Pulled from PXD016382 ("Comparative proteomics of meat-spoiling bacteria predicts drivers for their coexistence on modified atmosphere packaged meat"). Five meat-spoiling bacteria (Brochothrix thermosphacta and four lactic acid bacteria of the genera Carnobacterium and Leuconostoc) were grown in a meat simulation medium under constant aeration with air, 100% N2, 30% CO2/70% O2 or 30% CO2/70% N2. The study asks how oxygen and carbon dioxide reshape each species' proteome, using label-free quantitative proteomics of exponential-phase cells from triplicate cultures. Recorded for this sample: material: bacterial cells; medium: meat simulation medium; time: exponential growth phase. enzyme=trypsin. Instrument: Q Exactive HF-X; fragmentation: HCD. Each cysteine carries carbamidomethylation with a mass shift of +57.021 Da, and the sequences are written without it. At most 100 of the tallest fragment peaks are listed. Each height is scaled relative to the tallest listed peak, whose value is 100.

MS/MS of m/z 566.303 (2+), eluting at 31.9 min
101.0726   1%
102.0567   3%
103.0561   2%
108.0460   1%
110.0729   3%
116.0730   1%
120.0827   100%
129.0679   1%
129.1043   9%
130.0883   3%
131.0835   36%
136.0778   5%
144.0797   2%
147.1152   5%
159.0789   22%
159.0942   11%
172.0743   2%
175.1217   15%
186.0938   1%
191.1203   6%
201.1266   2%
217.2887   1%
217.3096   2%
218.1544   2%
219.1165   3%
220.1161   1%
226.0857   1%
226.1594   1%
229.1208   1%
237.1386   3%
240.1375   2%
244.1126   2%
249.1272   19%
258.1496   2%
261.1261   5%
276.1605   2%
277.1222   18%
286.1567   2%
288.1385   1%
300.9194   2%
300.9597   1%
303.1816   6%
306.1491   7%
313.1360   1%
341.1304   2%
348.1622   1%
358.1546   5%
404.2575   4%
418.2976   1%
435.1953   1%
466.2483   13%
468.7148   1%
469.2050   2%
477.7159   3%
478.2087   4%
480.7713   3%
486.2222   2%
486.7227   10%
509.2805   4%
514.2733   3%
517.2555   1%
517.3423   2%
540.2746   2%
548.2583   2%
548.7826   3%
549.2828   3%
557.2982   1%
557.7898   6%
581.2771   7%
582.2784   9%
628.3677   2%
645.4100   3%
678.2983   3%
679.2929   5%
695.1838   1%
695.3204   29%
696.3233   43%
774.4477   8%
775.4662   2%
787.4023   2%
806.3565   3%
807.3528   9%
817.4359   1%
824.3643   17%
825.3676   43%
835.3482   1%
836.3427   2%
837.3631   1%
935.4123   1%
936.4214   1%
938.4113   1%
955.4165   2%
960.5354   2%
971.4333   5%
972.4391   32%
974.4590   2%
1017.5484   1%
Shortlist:
#1 NGWEQIKEK (0.90)
Formula: C50H78N14O16
Calculated monoisotopic mass: 1130.5720 Da
Bonds covered: 7 of 8
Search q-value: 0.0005
Taxon: Carnobacterium maltaromaticum
Precursor neutral mass: 1130.591 Da
Residues whose order the peaks leave open: E4-Q5
Peak assignments: 101.0726: immonium Q, 102.0567: immonium E, 129.1043: y1-H2O, 130.0883: y1-NH3, 144.0797: a2, 147.1152: y1, 159.0942: immonium W, 172.0743: b2, 258.1496: y2-H2O, 276.1605: y2, 341.1304: b3-NH3, 358.1546: b3, 404.2575: y3, 480.7713: y7^2, 509.2805: y8^2, 517.3423: y4, 557.2982: precursor-H2O^2, 557.7898: precursor-NH3^2, 774.4477: y6, 960.5354: y7, 1017.5484: y8